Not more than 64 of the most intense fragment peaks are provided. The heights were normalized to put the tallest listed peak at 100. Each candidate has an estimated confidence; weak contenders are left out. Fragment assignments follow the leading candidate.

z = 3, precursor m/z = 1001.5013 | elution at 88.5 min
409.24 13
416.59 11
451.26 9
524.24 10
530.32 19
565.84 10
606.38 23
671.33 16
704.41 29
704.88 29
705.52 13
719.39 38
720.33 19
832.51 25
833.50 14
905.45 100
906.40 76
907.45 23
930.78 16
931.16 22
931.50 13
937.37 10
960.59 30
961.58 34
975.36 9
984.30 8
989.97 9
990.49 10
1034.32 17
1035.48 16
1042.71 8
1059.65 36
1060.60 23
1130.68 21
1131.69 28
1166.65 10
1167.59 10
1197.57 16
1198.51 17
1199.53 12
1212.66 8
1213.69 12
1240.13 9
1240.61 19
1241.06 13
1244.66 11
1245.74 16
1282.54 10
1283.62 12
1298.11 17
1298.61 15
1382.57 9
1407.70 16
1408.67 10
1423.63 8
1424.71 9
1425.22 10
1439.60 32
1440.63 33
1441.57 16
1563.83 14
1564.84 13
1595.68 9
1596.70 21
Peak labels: 409.24 -> y3 +FSR; 524.24 -> y4 +D; 671.33 -> y5 +F; 905.45 -> y7 +PH; 1197.57 -> y9 +YE; 1382.57 -> y11 +GQ; 1439.60 -> y12 +G; 1595.68 -> y14 +GV; 606.38 -> b3 +[TMTpro]-TAE; 719.39 -> b4 +L; 832.51 -> b5 +L; 960.59 -> b6 +Q; 1059.65 -> b7 +V; 1130.68 -> b8 +A; 1244.66 -> b9 +N; 1407.70 -> b10 +Y; 1563.83 -> b12 +GV; 1166.65 -> b19²⁺; 1240.61 -> b20²⁺ +F; 1298.11 -> b21²⁺ +D; 833.50 -> b5+i; 1060.60 -> b7+i; 1408.67 -> b10+i; 1440.63 -> y12+i; 1564.84 -> b12+i
Peptide call: [TMTpro]-TAELLQVANYGVGGQYEPHFDFSR (99%)
Modified residues: a TMTpro tag on the N-terminus; Precursor mass error: -2.5 ppm; Intensity explained: 47%; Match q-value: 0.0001; Measured neutral mass: 3001.482 Da

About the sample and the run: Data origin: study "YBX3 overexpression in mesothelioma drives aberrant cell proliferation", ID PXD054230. The material is from Homo sapiens. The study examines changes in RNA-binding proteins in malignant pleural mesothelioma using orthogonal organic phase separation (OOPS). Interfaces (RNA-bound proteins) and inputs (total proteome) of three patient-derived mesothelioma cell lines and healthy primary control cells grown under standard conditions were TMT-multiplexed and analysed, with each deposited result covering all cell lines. The sample: material: cultured cells; mixed conditions: mesothelioma patient-derived cell lines 7T, 8T, 13T and healthy primary control cells. The sample was digested using trypsin. Spectra from Orbitrap Fusion Lumos, fragmentation method CID. Fragment tolerance: 0.5 m/z.